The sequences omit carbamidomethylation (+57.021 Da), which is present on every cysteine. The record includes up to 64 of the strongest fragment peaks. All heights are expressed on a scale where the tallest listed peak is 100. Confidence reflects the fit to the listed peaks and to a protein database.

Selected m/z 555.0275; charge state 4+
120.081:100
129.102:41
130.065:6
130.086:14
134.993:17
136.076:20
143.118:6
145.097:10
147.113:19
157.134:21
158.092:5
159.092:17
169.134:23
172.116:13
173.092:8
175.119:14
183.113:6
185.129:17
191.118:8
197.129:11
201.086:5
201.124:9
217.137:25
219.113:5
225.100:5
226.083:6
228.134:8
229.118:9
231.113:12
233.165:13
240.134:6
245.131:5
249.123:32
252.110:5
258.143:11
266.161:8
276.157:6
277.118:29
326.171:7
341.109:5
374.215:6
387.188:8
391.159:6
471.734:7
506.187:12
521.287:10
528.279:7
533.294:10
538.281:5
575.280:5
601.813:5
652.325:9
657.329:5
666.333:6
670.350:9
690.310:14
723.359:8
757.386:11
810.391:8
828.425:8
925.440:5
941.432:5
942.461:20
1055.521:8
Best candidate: LAFENDPVEFINASHKEEK - near certain, 99%
Share of listed intensity explained: 47% | Bond coverage: 13 of 18 | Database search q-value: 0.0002 | From protein: Magnesium chelatase, subunit D/I family (TDE_0751, Q73PP6) | Taxon: Treponema denticola | Neutral mass: 2216.081 Da
Ion assignments: 147.113 [y1]; 276.157 [y2]; 533.294 [y4]; 670.350 [y5]; 757.386 [y6]; 828.425 [y7]; 942.461 [y8]; 471.734 [y8 2+]; 528.279 [y9 2+]; 601.813 [y10 2+]; 666.333 [y11 2+]; 185.129 [b2]; 575.280 [b5]; 690.310 [b6]; 129.102 [y1-H2O]; 130.086 [y1-NH3]; 258.143 [y2-H2O]; 387.188 [y3-H2O]; 925.440 [y8-NH3]; 657.329 [y11-H2O 2+]; 157.134 [a2]; 326.171 [PVE internal]; 391.159 [FEN internal]; 506.187 [FEND internal]; 120.081 [Imm-F]

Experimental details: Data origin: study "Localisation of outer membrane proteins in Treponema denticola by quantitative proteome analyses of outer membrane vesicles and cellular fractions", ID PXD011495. The analysed material came from Treponema denticola ATCC 35405. Sample details: strain: ATCC 35405. Proteins were proteolysed with trypsin. The spectra were recorded on Q Exactive.